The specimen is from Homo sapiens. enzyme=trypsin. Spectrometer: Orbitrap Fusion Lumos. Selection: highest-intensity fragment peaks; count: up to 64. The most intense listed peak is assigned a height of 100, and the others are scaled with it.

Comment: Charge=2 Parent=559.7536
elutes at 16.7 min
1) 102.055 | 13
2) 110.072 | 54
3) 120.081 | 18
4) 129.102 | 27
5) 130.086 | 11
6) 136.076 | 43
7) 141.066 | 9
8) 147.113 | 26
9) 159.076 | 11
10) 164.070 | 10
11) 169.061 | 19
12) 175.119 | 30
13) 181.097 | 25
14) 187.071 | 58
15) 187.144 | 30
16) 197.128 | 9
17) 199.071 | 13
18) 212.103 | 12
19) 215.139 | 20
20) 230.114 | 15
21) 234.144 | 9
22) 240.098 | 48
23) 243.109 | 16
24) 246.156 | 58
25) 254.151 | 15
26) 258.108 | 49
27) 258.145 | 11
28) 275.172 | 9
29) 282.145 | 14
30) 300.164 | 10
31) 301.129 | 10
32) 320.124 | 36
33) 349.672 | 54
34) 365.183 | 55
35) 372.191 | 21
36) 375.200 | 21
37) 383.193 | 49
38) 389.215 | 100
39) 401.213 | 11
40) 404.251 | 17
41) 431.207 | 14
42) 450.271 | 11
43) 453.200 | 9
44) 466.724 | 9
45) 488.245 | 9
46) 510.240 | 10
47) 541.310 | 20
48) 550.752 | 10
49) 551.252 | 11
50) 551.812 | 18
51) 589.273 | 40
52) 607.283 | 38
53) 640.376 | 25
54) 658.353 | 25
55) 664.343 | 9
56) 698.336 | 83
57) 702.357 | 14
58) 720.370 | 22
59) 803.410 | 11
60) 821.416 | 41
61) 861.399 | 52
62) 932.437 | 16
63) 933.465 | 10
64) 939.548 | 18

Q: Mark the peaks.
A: y1 175.119 | y2 246.156 | y3 375.200 | y5 698.336 | y5++ 349.672 | y6 861.399 | y6++ 431.207 | y7 932.437 | y7++ 466.724 | y8++ 510.240 | b2 187.071 | b3 258.108 | b2-H2O 169.061 | b3-H2O 240.098 | a2 159.076 | a3 230.114 | precursor-H2O++ 550.752 | int. YH 301.129 | immonium E 102.055 | immonium H 110.072 | immonium Y 136.076 | precursor-H2O++ M+1 551.252

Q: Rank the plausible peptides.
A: [+42.0106]-GSAYHWEAR (0.99)